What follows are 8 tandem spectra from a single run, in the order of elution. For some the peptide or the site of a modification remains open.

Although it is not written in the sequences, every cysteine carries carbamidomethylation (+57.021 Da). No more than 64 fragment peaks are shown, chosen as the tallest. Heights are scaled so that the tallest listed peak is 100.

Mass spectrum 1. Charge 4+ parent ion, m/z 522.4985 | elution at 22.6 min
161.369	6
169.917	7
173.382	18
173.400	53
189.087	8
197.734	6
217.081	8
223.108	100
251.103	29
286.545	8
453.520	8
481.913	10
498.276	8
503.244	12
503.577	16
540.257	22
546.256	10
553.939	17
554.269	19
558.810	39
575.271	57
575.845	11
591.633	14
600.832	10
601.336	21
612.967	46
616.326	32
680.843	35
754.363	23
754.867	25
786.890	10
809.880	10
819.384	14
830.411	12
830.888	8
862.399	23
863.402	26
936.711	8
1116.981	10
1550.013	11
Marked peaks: y9++ = 558.810, y10++ = 616.326, y11++ = 680.843, y12++ = 754.363, y12+++ = 503.244, y13+++ = 546.256, y14++ = 862.399, y14+++ = 575.271, y15+++ = 612.967, b2+ = 251.103, y13-H2O++ = 809.880, a2+ = 223.108, int SE-CO = 189.087, int SE = 217.081, y12+++ M+1 = 503.577, y12++ M+1 = 754.867
Top candidate: SYISEM[Oxidation]EN[Deamidated]GKETEQLRR
ID confidence: probable
Not ruled out: n/a
Calculated mass: 2085.9637 Da
Bond coverage: 7 of 16
From protein: Antitoxin HipB (hipB, A0A0D8FTC1)
Organism: Ferrimicrobium acidiphilum

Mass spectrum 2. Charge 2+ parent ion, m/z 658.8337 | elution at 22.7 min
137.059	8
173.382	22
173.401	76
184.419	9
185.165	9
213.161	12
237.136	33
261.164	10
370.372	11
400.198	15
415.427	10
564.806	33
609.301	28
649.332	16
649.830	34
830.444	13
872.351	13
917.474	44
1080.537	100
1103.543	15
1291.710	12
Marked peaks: y8+ = 917.474, y9+ = 1080.537, y10++ = 609.301, b2+ = 237.136, b3+ = 400.198, prec-H2O++ = 649.830
Top candidate: VHYTEQ[Deamidated]AAQLR
ID confidence: possible
Not ruled out: VHYTEQAAQ[Deamidated]LR (unlikely)

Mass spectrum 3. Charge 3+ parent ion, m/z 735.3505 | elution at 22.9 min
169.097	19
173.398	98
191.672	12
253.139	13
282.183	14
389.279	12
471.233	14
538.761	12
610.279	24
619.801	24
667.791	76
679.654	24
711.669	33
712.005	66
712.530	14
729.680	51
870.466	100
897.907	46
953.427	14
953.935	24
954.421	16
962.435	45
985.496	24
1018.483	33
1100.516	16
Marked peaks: y8+ = 870.466, y9+ = 985.496, y10+ = 1100.516, y16++ = 897.907, y18++ = 1018.483, y19+++ = 711.669, b2+ = 169.097, b3+ = 282.183, b11++ = 610.279, b12++ = 667.791, y17-NH3++ = 953.427, prec-NH3+++ = 729.680, y19+++ M+1 = 712.005, y17-NH3++ M+1 = 953.935
Top candidate: APIQGHYAEHDDPSSPEVVR
ID confidence: probable
Not ruled out: n/a
Calculated mass: 2203.0294 Da
Bond coverage: 7 of 19
From protein: Carboxymethylenebutenolidase (clcD1, A0A0D8FWP9)
Organism: Ferrimicrobium acidiphilum

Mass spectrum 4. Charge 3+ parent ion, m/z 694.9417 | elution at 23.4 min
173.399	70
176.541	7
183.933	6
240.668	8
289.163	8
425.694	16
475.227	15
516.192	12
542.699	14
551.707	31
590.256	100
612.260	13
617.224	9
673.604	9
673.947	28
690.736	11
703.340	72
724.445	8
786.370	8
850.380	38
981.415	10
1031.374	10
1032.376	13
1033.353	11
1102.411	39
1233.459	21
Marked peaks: y2+ = 289.163, y4+ = 475.227, y5+ = 590.256, y6+ = 703.340, y7+ = 850.380, y7++ = 425.694, y8+ = 981.415, b6+ = 612.260, b10+ = 1031.374, b10++ = 516.192, b11+ = 1102.411, b11++ = 551.707, b12+ = 1233.459, b12++ = 617.224, b13++ = 690.736, b11-H2O++ = 542.699, b10+ M+1 = 1032.376
Top candidate: SCAHGVCGSDAMM[Oxidation]IN[Deamidated]GENR
ID confidence: probable
Not ruled out: n/a
Calculated mass: 2081.8023 Da
Bond coverage: 8 of 18
From protein: Fumarate reductase iron-sulfur subunit (sdhB, A0A0D8FTF3)
Organism: Ferrimicrobium acidiphilum

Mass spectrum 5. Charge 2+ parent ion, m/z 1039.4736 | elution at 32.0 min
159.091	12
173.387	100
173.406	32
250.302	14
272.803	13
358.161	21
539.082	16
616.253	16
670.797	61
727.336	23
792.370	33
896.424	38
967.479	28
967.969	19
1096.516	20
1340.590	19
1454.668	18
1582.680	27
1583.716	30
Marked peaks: b8+ = 896.424, b9+ = 967.479, b10+ = 1096.516, b12+ = 1340.590, b12++ = 670.797, b13++ = 727.336, b14+ = 1582.680, int EDL = 358.161
Top candidate: IAAHQM[Oxidation]EVAEEDLEYVGAS
ID confidence: probable
Not ruled out: n/a
Calculated mass: 2076.9310 Da
Bond coverage: 6 of 18
From protein: Carbon monoxide dehydrogenase large chain (cutL1, A0A0D8FW69)
Organism: Ferrimicrobium acidiphilum

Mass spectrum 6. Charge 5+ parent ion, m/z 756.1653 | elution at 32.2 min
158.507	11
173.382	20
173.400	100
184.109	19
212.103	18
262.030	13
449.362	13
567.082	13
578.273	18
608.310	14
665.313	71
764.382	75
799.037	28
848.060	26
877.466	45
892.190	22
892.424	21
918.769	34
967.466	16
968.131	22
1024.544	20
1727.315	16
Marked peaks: y6+ = 578.273, y7+ = 665.313, y8+ = 764.382, y9+ = 877.466, y10+ = 1024.544, b2+ = 212.103, b28+++ = 967.466, a2+ = 184.109
Top candidate: NPPAGSYHLGTIAM[Oxidation]ANTGKPHSN[Deamidated]GSQFFIVSGTSGEK
ID confidence: possible
Not ruled out: NPPAGSYHLGTIAM[Oxidation]AN[Deamidated]TGKPHSNGSQFFIVSGTSGEK (unlikely)

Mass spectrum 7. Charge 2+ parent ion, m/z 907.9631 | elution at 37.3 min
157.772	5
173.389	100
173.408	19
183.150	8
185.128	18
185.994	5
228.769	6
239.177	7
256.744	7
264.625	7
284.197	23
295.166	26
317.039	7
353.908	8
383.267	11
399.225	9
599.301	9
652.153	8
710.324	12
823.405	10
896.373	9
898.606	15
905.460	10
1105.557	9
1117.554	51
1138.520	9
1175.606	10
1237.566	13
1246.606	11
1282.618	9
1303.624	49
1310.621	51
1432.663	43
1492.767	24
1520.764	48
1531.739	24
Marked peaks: y2+ = 295.166, y7+ = 905.460, y9+ = 1117.554, y10+ = 1246.606, y11+ = 1303.624, y12+ = 1432.663, y13+ = 1531.739, b2+ = 185.128, b3+ = 284.197, b4+ = 383.267, b12+ = 1310.621, b14+ = 1520.764, a14+ = 1492.767, int AVVE = 399.225
Top candidate: IAVVEGEPDRDEPIYL
ID confidence: confident
Not ruled out: n/a
Calculated mass: 1813.9098 Da
Bond coverage: 9 of 15
From protein: Leucine--tRNA ligase (leuS, A0A0D8FV22)
Organism: Ferrimicrobium acidiphilum

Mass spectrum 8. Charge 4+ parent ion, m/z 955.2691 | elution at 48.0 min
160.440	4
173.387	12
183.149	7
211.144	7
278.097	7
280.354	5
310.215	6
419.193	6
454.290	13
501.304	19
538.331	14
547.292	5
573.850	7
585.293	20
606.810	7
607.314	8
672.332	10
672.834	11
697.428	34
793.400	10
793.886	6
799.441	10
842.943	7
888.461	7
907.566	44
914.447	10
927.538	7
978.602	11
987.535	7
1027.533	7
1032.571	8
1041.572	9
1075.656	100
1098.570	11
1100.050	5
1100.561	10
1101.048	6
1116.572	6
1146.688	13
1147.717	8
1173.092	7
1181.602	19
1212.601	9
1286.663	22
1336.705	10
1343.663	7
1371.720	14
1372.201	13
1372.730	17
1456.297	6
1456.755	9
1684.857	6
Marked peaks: y5+ = 501.304, y7+ = 697.428, y9+ = 907.566, y9++ = 454.290, y10+ = 978.602, y11+ = 1075.656, y11++ = 538.331, y12+ = 1146.688, y12++ = 573.850, b8+ = 914.447, b9+ = 1027.533, b10+ = 1098.570, b11+ = 1212.601, b11++ = 606.810, b12+ = 1343.663, b12++ = 672.332, b13+ = 1456.755, b14++ = 793.400, b15+ = 1684.857, b15++ = 842.943, b20++ = 1100.050, b21++ = 1181.602, b23++ = 1286.663, b25++ = 1371.720, b21-NH3++ = 1173.092, int PL-CO = 183.149, int PL = 211.144, int PLV = 310.215, int PGTY = 419.193, b11++ M+1 = 607.314, b12++ M+1 = 672.834, b20++ M+1 = 1100.561
Top candidate: LDLKDDVDLANMIEVMKPGTYPLVAPAPLPVPVTGK selected as M+1
ID confidence: confident
Not ruled out: n/a
Calculated mass: 3816.0457 Da
Bond coverage: 17 of 35
From protein: Phage tail sheath protein (FEAC_28460, A0A0D8FR14)
Organism: Ferrimicrobium acidiphilum

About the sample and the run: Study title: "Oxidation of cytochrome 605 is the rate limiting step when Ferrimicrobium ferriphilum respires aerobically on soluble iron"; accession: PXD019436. Sampled organism(s): Ferrimicrobium acidiphilum DSM 19497. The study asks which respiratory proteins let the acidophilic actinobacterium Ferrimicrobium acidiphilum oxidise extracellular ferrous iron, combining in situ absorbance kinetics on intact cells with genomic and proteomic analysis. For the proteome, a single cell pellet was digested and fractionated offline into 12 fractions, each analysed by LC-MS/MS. The sample: run type: fraction series; strain: DSM 19497; material: cells; fraction: basic reverse phase fraction 04. The proteins had been digested by trypsin. These are HCD spectra acquired on Orbitrap Fusion.